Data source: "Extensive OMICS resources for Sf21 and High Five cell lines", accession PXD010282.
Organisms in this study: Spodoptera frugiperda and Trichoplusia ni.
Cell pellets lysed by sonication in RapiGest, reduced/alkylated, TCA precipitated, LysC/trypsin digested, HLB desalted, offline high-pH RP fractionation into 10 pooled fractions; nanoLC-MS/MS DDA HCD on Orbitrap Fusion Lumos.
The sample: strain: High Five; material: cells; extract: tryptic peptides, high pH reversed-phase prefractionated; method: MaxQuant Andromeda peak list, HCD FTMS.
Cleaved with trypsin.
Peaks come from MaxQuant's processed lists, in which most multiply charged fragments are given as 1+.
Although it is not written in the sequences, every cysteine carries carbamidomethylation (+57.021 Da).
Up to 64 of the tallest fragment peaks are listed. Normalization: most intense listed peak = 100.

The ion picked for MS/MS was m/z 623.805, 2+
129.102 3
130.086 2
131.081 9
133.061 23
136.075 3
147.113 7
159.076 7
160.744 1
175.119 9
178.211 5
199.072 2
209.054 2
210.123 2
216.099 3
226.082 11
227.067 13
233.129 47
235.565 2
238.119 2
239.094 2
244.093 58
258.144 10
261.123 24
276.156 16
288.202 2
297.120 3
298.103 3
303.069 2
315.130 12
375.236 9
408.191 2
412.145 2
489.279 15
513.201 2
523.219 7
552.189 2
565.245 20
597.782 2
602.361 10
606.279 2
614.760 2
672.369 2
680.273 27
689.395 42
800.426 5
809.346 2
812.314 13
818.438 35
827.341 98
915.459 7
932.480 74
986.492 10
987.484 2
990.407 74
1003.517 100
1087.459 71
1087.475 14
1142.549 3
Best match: DQANESLNSIR
Match probability: 0.99
Other candidates: -
Modifications: none
Elemental formula: C49H83N17O21
Theoretical neutral mass: 1245.5949 Da
Backbone bonds with an ion: 9 of 10
Measured neutral mass: 1245.595 Da
Order not fixed by the main ion series: D1-Q2
Explained peaks:
y1 175.119
a2 216.099
b2-H2O 226.082
b2-NH3 227.067
b2 244.093
y2 288.202
b3-H2O 297.120
b3-NH3 298.103
b3 315.130
y3 375.236
b4-NH3 412.145
y4 489.279
y5 602.361
y6-NH3 672.369
y6 689.395
y7-H2O 800.426
y7 818.438
y8-NH3 915.459
y8 932.480
y9-NH3 986.492
y9 1003.517